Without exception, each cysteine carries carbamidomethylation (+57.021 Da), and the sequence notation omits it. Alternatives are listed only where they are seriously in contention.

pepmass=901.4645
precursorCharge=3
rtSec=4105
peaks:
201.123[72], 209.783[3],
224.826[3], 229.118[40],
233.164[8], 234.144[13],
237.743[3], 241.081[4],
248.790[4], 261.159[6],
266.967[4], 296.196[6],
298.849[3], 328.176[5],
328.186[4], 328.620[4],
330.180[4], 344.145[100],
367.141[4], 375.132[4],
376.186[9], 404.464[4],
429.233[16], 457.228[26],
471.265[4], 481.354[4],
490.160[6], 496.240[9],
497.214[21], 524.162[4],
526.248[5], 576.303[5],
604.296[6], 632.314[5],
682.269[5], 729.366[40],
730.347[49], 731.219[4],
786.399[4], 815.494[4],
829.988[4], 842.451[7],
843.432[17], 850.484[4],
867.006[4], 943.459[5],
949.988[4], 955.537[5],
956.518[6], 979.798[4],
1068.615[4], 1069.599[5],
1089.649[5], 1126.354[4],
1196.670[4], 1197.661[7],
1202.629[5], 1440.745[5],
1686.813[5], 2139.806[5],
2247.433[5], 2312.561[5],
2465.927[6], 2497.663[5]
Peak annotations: 234.144 -> y2 | 496.240 -> y4 | 730.347 -> y6 | 843.432 -> y7 | 956.518 -> y8 | 1069.599 -> y9 | 1197.661 -> y11 | 1440.745 -> y13 | 786.399 -> y14++ | 1686.813 -> y15 | 949.988 -> y17++ | 229.118 -> b2 | 344.145 -> b3 | 457.228 -> b4 | 604.296 -> b5 | 201.123 -> a2 | 429.233 -> a4 | 576.303 -> a5 | 233.164 -> int(IF-CO) | 261.159 -> int(IF) | 328.186 -> int(IVD) | 375.132 -> int(MNE) | 376.186 -> int(DIF) | 490.160 -> int(DMNE) | 497.214 -> int(PHFN(deam))
Call: DLDIFLSIVDMNEGALLLPHFN(deam)SK
Confidence in the match: 80%
Other possibilities: DLDIFLSIVDMN(deam)EGALLLPHFNSK (prob. 10%)
Positional isomers that this scan does not fully resolve.
Precursor neutral mass: 2701.372 Da

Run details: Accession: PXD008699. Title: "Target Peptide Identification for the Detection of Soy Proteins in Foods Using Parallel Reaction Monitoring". Sample organism: Glycine max. Soy ingredients extracted in 50 mM Tris-HCl pH 8.6 with 6 M urea, 20 mM DTT, 1% PVPP; in-solution trypsin digestion, C18 spin column cleanup; LC-MS/MS top 10 data-dependent acquisition on Q Exactive Plus Orbitrap. Sample conditions: material: seed (soy ingredient); extract: Tris-HCl urea DTT PVPP buffer, tryptic digest. The enzyme used for digestion was trypsin. Fragmentation by HCD.